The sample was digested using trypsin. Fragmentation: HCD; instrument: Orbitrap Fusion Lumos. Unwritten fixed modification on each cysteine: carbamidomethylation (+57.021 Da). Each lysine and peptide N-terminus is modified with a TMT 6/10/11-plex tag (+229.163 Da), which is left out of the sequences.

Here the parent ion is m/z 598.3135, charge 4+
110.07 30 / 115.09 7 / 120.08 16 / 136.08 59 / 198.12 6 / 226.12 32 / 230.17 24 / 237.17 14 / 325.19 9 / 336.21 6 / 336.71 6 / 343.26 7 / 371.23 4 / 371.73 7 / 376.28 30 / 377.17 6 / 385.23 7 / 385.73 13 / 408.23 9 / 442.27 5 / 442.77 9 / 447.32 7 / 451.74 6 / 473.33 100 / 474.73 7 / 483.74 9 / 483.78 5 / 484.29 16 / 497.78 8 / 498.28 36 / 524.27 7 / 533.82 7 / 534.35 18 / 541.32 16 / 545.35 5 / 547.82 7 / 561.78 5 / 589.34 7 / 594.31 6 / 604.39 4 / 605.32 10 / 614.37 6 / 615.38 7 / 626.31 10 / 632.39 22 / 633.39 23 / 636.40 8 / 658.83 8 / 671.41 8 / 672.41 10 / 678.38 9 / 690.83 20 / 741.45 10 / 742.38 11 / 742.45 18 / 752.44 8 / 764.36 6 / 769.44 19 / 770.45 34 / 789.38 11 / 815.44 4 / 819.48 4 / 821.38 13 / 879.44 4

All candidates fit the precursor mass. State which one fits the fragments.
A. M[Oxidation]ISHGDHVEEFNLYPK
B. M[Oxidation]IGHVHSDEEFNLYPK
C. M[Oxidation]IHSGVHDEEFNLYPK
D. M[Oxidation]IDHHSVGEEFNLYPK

The answer is D, M[Oxidation]IDHHSVGEEFNLYPK.

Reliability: very high
Explained peaks:
mz,ion
110.07,imm(H)
120.08,imm(F)
136.08,imm(Y)
230.17,cleaved tag
237.17,y2²⁺
376.28,y1
473.33,y2
474.73,b6-H2O²⁺
483.74,b6²⁺
524.27,b7-H2O²⁺
541.32,b3-CH4SO
561.78,b8²⁺
605.32,b3
626.31,b9²⁺
636.40,y3
678.38,b4-CH4SO
690.83,b10²⁺
742.38,b4
764.36,b11²⁺
815.44,b5-CH4SO
821.38,b12²⁺
879.44,b5